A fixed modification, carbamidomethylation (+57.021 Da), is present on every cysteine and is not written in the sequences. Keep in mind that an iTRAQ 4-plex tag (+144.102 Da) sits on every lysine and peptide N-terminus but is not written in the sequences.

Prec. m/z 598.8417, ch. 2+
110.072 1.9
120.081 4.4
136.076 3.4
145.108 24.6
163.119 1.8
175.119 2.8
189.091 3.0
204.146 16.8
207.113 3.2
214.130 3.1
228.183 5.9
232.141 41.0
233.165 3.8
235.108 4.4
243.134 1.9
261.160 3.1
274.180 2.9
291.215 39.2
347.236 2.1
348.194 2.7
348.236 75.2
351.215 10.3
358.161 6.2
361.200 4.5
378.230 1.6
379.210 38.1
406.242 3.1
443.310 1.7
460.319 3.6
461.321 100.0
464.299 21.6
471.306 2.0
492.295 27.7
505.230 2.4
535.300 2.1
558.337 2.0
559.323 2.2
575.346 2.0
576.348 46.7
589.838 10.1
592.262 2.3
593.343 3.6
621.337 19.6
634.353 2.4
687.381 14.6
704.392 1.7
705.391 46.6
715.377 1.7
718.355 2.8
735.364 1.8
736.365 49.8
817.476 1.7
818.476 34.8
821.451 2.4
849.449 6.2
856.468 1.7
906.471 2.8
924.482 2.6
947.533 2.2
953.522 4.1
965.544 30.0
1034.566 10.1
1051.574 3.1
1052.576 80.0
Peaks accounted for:
291.215	y1
348.236	y2
461.321	y3
576.348	y4
705.391	y5
818.476	y6
965.544	y7
232.141	b1
379.210	b2
492.295	b3
621.337	b4
736.365	b5
849.449	b6
906.471	b7
443.310	y3-H2O
558.337	y4-H2O
559.323	y4-NH3
687.381	y5-H2O
947.533	y7-H2O
361.200	b2-H2O
718.355	b5-H2O
204.146	a1
351.215	a2
464.299	a3
593.343	a4
821.451	a6
589.838	parent-H2O^2
233.165	int FL-CO
243.134	int LE
261.160	int FL
358.161	int LED
505.230	int FLED
120.081	imm(F)
145.108	whole tag
Top candidate: SFLEDLGK
Chance of being right: 0.99
Theoretical neutral mass: 1195.6692 Da
Matched intensity: 81%
Cleavages seen: 7 of 7
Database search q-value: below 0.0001
Protein match: Cytosolic 5'-nucleotidase 1B (Nt5c1b, Q91YE9)
Taxon: Mus musculus
Precursor neutral mass: 1195.669 Da

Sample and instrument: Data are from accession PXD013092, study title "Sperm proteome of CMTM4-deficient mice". The sample derives from Mus musculus. Cmtm4 knockout mice made by CRISPR-Cas9 show male infertility. Sperm proteins from pooled knockout and wild-type mice were compared by iTRAQ-labelled quantitative proteomics. The sample: material: sperm; itraq mix: Cmtm4 knockout and wild type. Peptides were generated by digestion with trypsin. Note that the instrument was Q Exactive.